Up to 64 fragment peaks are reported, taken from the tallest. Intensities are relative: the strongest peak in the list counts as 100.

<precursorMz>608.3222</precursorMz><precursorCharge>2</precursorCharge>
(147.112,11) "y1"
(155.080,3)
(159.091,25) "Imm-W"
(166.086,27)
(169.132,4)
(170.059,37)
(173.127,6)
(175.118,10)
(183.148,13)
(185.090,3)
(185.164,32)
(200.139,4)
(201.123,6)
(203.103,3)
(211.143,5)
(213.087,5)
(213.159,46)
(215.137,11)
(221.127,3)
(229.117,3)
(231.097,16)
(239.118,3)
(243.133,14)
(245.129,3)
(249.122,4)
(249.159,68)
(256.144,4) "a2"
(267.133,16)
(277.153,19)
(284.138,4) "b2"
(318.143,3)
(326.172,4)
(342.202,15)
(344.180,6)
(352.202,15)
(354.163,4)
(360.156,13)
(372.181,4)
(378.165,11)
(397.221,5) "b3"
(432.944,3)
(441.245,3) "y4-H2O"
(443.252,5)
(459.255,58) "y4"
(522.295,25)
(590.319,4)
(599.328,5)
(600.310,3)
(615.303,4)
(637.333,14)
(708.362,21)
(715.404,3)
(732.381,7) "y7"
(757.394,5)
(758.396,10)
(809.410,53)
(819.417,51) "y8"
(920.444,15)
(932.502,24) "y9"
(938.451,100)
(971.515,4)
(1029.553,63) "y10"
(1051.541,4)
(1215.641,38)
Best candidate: WPLSSSVPSQK (confident)
Precursor mass error: +0.3 ppm | Explained intensity: 25% | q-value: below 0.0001 | Source protein: Cellular tumor antigen p53 (TP53, P04637) | Observed mass: 1214.630 Da

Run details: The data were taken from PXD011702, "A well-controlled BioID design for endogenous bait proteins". Species sampled: Homo sapiens. Experimental condition: strain: HCT116; material: cells; treatment: doxorubicin and biotin; dose: doxorubicin 1 µM; biotin 50 µM; time: 24 h; medium: McCoy's 5A with dialyzed FBS; extract: streptavidin enrichment of biotinylated proteins. Cleaved with trypsin. The peptides were measured on Q Exactive. Peaks come from MaxQuant's processed lists, in which most multiply charged fragments are given as 1+.